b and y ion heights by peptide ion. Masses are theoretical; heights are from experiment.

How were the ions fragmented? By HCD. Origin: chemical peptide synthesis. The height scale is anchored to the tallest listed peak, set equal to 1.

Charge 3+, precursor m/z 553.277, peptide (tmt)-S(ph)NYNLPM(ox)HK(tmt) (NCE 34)
257.171/0.670 y2^2+
330.689/0.160 y3^2+
376.276/0.720 y1
379.215/1.000 y4^2+
397.169/0.090 b1
435.757/0.090 y5^2+
492.779/0.020 y6^2+
511.211/0.080 b2
513.335/0.970 y2
660.370/0.110 y3
674.275/0.250 b3
757.423/0.280 y4
788.318/0.810 b4
901.402/0.390 b5

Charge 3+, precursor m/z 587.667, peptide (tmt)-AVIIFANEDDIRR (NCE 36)
166.114/0.030 y2^2+
175.119/0.540 y1
222.656/0.690 y3^2+
280.169/0.470 y4^2+
301.207/0.150 b1
331.220/0.020 y2
337.683/0.150 y5^2+
400.276/0.440 b2
402.204/0.050 y6^2+
444.304/0.120 y3
459.225/0.080 y7^2+
494.744/0.060 y8^2+
513.360/1.000 b3
559.331/0.130 y4
568.278/0.100 y9^2+
624.820/0.050 y10^2+
626.444/0.890 b4
674.358/0.060 y5
681.362/0.080 y11^2+
730.896/0.110 y12^2+
773.512/0.320 b5
793.941/0.170 b12^2+
844.549/0.140 b6
917.444/0.050 y7
958.592/0.030 b7
988.481/0.060 y8
1087.635/0.030 b8
1135.549/0.050 y9
1202.662/0.080 b9
1248.633/0.030 y10
1317.689/0.100 b10
1430.773/0.020 b11

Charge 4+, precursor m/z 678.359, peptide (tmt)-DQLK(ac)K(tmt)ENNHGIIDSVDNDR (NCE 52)
175.119/1.000 y1
290.146/0.090 y2
345.197/0.710 b1
404.189/0.620 y3
452.934/0.020 b7^3+
473.256/0.690 b2
519.216/0.090 y4
557.355/0.190 b5^2+
586.340/0.340 b3
593.337/0.020 b11^3+
618.284/0.030 y5
621.877/0.110 b6^2+
678.898/0.140 b7^2+
705.316/0.260 y6
735.919/0.140 b8^2+
756.445/0.180 b4
820.343/0.080 y7
933.427/0.040 y8
1103.533/0.030 y10

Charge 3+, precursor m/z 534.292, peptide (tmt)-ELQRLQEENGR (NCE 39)
175.119/1.000 y1
232.140/0.185 y2
346.183/0.481 y3
359.213/0.629 b1
378.732/0.370 b4^2+
472.297/0.629 b2
475.226/0.444 y4
499.303/0.222 b6^2+
563.825/0.259 b7^2+
600.355/0.333 b3
604.269/0.519 y5
621.831/0.629 y10^2+
628.346/0.333 b8^2+
685.367/0.185 b9^2+
713.878/0.407 b10^2+
732.327/0.370 y6
845.411/0.370 y7

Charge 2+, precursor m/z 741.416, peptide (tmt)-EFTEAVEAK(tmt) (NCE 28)
359.213/1.000 b1
376.276/0.560 y1
447.313/0.920 y2
506.281/0.390 b2
576.355/0.510 y3
607.329/0.230 b3
675.424/0.260 y4
736.371/0.320 b4
746.461/0.290 y5
807.409/0.240 b5
875.504/0.110 y6
906.477/0.200 b6
976.551/0.120 y7
1035.520/0.190 b7
1106.557/0.070 b8
1123.620/0.140 y8

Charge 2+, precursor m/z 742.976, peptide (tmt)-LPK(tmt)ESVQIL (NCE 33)
132.102/0.020 y1
245.186/0.020 y2
343.254/0.430 b1
373.245/0.020 y3
463.807/0.110 b4^2+
507.323/0.100 b5^2+
556.858/0.210 b6^2+
571.853/0.020 y8^2+
620.887/1.000 b7^2+
677.429/0.470 b8^2+
1112.708/0.020 b6
1142.698/0.130 y8

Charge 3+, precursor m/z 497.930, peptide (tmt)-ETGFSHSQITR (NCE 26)
175.119/0.080 y1
276.167/0.050 y2
359.213/0.020 b1
371.204/0.390 y6^2+
389.251/0.100 y3
414.720/0.160 y7^2+
444.724/0.420 b6^2+
460.260/0.010 b2
488.240/0.370 b7^2+
516.765/0.010 y9^2+
517.309/0.340 y4
552.270/0.140 b8^2+
567.289/0.060 y10^2+
604.341/1.000 y5
608.812/0.100 b9^2+
659.335/0.060 b10^2+
664.350/0.290 b4
741.400/0.140 y6
751.382/0.560 b5
888.441/0.010 b6

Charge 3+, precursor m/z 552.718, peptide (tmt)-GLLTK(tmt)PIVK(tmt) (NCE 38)
287.192/0.150 b1
343.244/0.020 y4^2+
376.276/0.390 y1
400.276/0.250 b2
475.344/0.320 y2
486.336/0.770 b5^2+
513.360/0.250 b3
521.873/0.160 y5^2+
534.863/0.040 b6^2+
572.397/0.230 y6^2+
588.428/0.080 y3
591.405/0.260 b7^2+
614.407/0.150 b4
628.939/0.200 y7^2+
640.939/0.210 b8^2+
685.481/1.000 y4
971.665/0.030 b5
1143.786/0.020 y6